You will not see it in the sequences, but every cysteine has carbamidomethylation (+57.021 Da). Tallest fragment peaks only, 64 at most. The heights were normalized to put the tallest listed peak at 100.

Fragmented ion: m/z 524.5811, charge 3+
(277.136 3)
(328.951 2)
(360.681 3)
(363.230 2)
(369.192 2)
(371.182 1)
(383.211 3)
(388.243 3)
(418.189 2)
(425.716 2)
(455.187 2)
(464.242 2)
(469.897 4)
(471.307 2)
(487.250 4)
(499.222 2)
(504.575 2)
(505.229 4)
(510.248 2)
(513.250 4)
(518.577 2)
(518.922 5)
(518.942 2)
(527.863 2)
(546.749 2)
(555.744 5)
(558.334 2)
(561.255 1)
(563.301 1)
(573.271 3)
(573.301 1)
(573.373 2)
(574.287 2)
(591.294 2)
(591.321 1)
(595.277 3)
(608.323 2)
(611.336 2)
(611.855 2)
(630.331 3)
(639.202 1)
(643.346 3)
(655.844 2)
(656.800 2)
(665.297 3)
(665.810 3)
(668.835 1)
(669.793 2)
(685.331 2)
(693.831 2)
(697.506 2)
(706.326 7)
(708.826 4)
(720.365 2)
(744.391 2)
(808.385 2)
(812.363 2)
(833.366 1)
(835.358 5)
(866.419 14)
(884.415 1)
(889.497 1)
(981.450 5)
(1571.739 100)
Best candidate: SRFAEDEFSDRGR - fairly confident
Modified residues: none
Elemental formula: C65H98N22O24
Theoretical neutral mass: 1570.7124 Da
Precursor mass error: +5.7 ppm
Matched intensity: 58%
Cleavages seen: 5 of 12
Measured neutral mass: 1570.721 Da
Residues whose order the peaks leave open: S1-A4, F8-D10, R11-R13
Peaks accounted for:
ion	m/z
y6-NH3++	360.681
y6++	369.192
y3	388.243
b7++	418.189
precursor-H2O+++	518.577
y9-H2O++	546.749
y9++	555.744
a5	563.301
b5-H2O	573.271
b5	591.294
b6	706.326
b7	835.358
y7	866.419
y8	981.450
precursor	1571.739

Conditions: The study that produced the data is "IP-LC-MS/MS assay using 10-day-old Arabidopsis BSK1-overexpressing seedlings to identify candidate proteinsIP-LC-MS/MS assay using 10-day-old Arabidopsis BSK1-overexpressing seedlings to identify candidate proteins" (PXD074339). Sample: Arabidopsis thaliana. Protein digestion was performed with trypsin. Fragmentation by CID; spectra measured on timsTOF Pro.